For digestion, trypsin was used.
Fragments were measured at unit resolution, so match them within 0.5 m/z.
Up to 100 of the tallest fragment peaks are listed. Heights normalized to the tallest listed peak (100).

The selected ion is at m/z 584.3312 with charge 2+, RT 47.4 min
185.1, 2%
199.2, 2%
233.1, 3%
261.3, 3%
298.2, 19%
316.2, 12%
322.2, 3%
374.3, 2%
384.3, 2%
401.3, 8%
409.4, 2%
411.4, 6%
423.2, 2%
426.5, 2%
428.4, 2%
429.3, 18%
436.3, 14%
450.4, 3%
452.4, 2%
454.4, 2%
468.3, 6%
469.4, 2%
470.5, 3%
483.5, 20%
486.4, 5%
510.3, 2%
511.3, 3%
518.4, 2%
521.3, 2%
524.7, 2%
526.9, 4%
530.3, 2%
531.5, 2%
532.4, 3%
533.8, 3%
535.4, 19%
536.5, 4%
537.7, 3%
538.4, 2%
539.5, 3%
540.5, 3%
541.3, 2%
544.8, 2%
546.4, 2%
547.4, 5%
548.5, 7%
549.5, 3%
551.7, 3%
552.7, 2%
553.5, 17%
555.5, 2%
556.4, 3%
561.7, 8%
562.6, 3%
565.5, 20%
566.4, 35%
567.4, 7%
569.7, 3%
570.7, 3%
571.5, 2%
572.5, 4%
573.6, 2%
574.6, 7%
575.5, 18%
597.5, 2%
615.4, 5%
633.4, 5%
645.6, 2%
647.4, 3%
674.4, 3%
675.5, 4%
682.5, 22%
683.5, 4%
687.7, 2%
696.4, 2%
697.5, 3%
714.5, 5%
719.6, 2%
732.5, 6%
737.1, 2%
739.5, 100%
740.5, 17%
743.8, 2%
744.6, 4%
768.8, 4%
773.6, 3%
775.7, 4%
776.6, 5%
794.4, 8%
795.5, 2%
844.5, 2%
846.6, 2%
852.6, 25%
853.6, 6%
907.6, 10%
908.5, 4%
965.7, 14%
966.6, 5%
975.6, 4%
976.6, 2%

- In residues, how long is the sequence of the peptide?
  Residues: 10.

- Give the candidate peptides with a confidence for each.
  TTLLGFVNFR
ID confidence: 99%

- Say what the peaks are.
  {"b2-18": 185.1, "b3-18": 298.2, "b3": 316.2, "y2": 322.2, "a4": 401.3, "b4-18": 411.4, "b4": 429.3, "y3": 436.3, "b5-18": 468.3, "b5-18 iso1": 469.4, "y8^2": 483.5, "b5": 486.4, "y4": 535.4, "y4 iso1": 536.5, "precursor-18^2": 575.5, "b6-18": 615.4, "b6": 633.4, "y5": 682.5, "y5 iso1": 683.5, "b7-18": 714.5, "b7": 732.5, "y6": 739.5, "y6 iso1": 740.5, "y7": 852.6, "y7 iso1": 853.6, "y8": 965.7, "y8 iso1": 966.6, "b9-18": 975.6}

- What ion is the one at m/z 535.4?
  m/z 535.4 is labelled y4, which refers to the last 4 residues (VNFR), charge 1+.